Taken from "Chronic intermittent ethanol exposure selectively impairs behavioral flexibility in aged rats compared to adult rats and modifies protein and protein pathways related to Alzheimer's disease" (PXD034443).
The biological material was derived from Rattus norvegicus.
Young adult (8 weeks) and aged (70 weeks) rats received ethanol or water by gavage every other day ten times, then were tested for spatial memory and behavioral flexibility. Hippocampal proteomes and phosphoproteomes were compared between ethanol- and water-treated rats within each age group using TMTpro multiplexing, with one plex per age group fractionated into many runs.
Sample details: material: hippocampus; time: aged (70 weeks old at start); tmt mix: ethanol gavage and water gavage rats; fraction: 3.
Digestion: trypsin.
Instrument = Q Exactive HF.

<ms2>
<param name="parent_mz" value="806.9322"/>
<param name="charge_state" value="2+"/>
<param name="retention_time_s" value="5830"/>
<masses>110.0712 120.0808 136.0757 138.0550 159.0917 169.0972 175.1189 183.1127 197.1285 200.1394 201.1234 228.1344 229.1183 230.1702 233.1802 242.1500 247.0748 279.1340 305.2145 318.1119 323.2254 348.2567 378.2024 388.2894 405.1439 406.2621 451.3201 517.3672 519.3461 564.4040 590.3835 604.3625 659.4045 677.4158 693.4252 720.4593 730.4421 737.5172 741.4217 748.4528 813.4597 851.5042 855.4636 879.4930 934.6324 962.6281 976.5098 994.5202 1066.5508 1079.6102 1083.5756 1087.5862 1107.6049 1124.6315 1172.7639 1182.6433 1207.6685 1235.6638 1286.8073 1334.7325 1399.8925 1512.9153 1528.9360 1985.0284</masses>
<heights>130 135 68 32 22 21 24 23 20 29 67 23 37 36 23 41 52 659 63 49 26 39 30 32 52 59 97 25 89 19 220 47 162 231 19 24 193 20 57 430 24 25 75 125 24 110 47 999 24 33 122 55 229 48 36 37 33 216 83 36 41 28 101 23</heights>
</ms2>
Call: [TMTpro]-TLASAMDIQVPY 99%
Theoretical neutral mass: 1611.8503 Da
Mass error: -0.3 ppm
Cleavages seen: 10 of 11
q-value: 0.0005
Species: Rattus norvegicus
Measured neutral mass: 1611.850 Da
Residues whose order the peaks leave open: P11-Y12
Assignments: imm Y (136.0757) | VP internal (197.1285) | QV-CO internal (200.1394) | DI-CO internal (201.1234) | QV internal (228.1344) | DI internal (229.1183) | IQ internal (242.1500) | MD internal (247.0748) | y2 (279.1340) | intact tag (305.2145) | AMD internal (318.1119) | y3 (378.2024) | SAMD internal (405.1439) | b1 (406.2621) | b2 (519.3461) | b3 (590.3835) | b4-H2O (659.4045) | b4 (677.4158) | a5 (720.4593) | b5-H2O (730.4421) | b5 (748.4528) | a6 (851.5042) | b6 (879.4930) | b7-H2O (976.5098) | b7 (994.5202) | a8 (1079.6102) | b8 (1107.6049) | a9 (1207.6685) | b9 (1235.6638) | b10 (1334.7325)